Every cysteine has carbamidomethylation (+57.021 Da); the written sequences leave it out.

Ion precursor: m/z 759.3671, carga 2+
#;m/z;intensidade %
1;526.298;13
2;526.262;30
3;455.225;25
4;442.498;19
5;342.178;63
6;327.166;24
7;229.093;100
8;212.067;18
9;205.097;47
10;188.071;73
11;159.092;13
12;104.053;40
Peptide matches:
1) NNLLAPTQQAMMW - probable, 90%
PTMs: none | Error: +2.0 ppm
Labelled peaks: 104.053 imm(M), 159.092 imm(W), 205.097 y1, 212.067 b2-NH3, 229.093 b2, 327.166 internal PTQ, 342.178 b3, 455.225 internal PTQQ, 526.262 internal PTQQA, 526.298 b5

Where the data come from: The enzyme used for digestion was trypsin. Measured on Q Exactive.